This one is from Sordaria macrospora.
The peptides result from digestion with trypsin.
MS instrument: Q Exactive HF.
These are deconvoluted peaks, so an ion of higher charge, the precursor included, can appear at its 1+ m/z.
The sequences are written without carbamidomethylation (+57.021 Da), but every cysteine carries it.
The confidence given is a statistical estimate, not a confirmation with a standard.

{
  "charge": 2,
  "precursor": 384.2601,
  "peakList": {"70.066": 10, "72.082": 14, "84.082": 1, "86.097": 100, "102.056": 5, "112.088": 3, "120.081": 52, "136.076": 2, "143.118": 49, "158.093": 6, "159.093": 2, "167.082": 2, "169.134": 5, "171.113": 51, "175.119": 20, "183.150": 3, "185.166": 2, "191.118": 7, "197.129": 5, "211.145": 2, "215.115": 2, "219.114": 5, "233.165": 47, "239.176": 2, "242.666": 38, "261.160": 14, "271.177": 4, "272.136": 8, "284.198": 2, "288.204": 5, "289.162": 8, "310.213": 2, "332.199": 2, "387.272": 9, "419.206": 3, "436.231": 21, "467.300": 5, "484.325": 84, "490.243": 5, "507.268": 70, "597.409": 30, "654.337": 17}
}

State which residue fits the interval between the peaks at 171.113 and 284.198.
The distance between the peaks is 113.085, which fits the residue mass of leucine or isoleucine (L/I), 113.084.

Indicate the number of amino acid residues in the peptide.
7 residues long.

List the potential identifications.
AVLPVLR
Confidence: 0.99

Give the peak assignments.
imm. L/I = 86.097; y_4+ = 484.325; b_2+ = 171.113; a_2+ = 143.118; y_4++ = 242.666; y_5+ = 597.409; y_1+ = 175.119; imm. V = 72.082; imm. P = 70.066; y_3+ = 387.272; y_1-NH3+ = 158.093; internal-PV = 197.129; internal-PV-CO = 169.134; y_4-NH3+ = 467.300; y_2+ = 288.204; y_2-NH3+ = 271.177; imm. R-NH3 = 112.088; internal-LP-CO = 183.150; internal-VLP = 310.213; internal-LP = 211.145; b_3+ = 284.198

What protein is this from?
Uncharacterized protein (SMACR_02761, A0A8S8ZGV8), residues 128 to 134.

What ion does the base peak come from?
m/z 86.097 corresponds to imm. L/I, i.e. the immonium ion of leucine or isoleucine.

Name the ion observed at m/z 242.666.
The identity of the m/z 242.666 peak is y_4++: the last 4 residues (PVLR), charge 2+.